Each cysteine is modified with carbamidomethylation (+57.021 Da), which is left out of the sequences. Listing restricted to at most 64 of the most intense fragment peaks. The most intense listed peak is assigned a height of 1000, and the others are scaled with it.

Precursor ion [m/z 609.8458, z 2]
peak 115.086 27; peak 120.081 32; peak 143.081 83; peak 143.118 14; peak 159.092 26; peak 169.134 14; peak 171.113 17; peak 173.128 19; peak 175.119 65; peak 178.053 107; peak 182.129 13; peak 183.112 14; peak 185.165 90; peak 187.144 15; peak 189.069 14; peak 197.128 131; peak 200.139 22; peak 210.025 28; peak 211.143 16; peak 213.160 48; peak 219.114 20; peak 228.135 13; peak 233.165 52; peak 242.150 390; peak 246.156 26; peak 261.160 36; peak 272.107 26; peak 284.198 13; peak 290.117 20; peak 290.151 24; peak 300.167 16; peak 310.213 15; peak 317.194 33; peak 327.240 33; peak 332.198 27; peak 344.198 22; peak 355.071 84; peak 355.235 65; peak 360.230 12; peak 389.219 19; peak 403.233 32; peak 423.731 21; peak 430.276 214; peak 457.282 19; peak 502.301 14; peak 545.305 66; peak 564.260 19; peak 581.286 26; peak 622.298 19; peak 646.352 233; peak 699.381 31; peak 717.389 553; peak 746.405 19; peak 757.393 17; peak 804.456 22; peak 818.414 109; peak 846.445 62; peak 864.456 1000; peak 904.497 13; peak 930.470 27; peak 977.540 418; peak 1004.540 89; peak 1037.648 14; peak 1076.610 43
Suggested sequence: AAVLFATDIAAR (prob. 0.99)
Molecular formula: C55H91N15O16
Cleavages seen: 10 of 11
Peak assignments: 175.119 is y1, 246.156 is y2, 317.194 is y3, 430.276 is y4, 545.305 is y5, 646.352 is y6, 717.389 is y7, 864.456 is y8, 977.540 is y9, 1076.610 is y10, 143.081 is b2, 242.150 is b3, 355.235 is b4, 502.301 is b5, 300.167 is y3-NH3, 699.381 is y7-H2O, 846.445 is y8-H2O, 423.731 is y8-H2O²⁺, 115.086 is a2, 327.240 is a4, 143.118 is int AV-CO, 171.113 is int AV, 185.165 is int VL-CO, 213.160 is int VL, 219.114 is int FA, 233.165 is int LF-CO, 261.160 is int LF, 284.198 is int AVL, 332.198 is int LFA, 360.230 is int VLF, 120.081 is immonium F

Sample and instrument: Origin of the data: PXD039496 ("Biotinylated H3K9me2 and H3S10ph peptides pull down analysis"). The biological source of the sample is Mus musculus. The enzyme used for digestion was trypsin. Recorded on Orbitrap Fusion Lumos. Processing: isotope clusters collapsed and converted to charge 1; other peaks left as measured.